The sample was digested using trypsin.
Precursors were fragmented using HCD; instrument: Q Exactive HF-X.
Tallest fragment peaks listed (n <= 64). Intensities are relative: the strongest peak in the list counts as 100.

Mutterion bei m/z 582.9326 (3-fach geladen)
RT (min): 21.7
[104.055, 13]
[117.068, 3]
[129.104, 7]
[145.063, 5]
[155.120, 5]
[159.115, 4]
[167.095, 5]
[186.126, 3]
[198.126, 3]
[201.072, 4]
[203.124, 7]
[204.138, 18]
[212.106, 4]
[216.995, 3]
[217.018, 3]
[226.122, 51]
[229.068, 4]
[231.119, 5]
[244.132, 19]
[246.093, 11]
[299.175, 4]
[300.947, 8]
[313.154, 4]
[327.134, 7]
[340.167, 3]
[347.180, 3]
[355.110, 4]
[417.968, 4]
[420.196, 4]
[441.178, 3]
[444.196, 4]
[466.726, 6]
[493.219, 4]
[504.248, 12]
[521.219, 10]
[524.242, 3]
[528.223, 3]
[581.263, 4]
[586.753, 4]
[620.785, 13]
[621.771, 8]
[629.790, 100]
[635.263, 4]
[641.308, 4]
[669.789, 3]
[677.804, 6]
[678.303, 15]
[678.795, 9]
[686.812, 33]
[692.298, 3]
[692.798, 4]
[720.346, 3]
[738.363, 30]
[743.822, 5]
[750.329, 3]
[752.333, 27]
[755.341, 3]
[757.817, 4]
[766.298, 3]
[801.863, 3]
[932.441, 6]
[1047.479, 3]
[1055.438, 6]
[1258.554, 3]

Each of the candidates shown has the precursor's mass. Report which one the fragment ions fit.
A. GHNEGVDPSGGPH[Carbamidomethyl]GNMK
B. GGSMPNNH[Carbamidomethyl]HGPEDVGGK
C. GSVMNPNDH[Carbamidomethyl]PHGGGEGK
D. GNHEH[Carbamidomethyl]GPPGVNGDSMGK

C, namely GSVMNPNDH[Carbamidomethyl]PHGGGEGK. A count of matched b and y ions gives 1 for A, 2 for B, 16 for C and 1 for D.

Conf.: strong, 90%
Marked peaks: 204.138 -> y2+; 167.095 -> y3++; 504.248 -> y6+; 641.308 -> y7+; 738.363 -> y8+; 932.441 -> y9+; 466.726 -> y9++; 1047.479 -> y10+; 524.242 -> y10++; 581.263 -> y11++; 629.790 -> y12++; 686.812 -> y13++; 752.333 -> y14++; 801.863 -> y15++; 145.063 -> b2+; 244.132 -> b3+; 129.104 -> y1-H2O+; 186.126 -> y2-H2O+; 720.346 -> y8-H2O+; 620.785 -> y12-H2O++; 677.804 -> y13-H2O++; 678.303 -> y13-NH3++; 743.822 -> y14-NH3++; 226.122 -> b3-H2O+; 117.068 -> a2+; 203.124 -> int(VM-CO); 212.106 -> int(NP); 231.119 -> int(VM); 246.093 -> int(MN); 327.134 -> int(PND); 441.178 -> int(NPND); 521.219 -> int(PNDH[Carbamidomethyl]); 104.055 -> M immonium